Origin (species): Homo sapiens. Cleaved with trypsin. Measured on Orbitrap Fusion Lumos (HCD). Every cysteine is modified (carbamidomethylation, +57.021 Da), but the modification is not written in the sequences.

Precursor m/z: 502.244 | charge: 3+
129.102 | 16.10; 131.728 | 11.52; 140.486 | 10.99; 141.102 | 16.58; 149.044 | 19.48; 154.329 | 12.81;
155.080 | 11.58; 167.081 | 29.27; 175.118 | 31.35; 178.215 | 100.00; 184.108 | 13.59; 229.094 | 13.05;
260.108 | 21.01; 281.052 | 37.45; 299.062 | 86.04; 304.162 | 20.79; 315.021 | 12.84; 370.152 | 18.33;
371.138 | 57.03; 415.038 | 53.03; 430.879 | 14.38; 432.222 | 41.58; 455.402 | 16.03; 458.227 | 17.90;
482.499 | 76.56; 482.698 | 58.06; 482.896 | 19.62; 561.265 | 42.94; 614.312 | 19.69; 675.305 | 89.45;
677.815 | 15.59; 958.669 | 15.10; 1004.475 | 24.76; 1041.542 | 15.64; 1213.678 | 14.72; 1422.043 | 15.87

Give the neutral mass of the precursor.
The expression (m/z − 1.00728) × 3 evaluates to 1503.710 Da.

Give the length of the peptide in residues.
Residue count: 11.

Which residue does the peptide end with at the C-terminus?
Residue: arginine (R).

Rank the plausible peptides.
QMQLSK(+114.04)NEQER, 99%

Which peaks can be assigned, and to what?
y1 175.118 | b2 260.108 | y2 304.162 | b3-H2O 370.152 | b3-NH3 371.138 | y3 432.222 | y4 561.265 | y9-H2O^2 614.312 | y5 675.305 | y7 1004.475

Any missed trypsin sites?
No, none.

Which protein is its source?
Solute carrier family 12 member 7 (SLC12A7, Q9Y666), residues 938 to 948.

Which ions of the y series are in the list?
y1, y2, y3, y4, y5 and y7.

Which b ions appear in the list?
b2.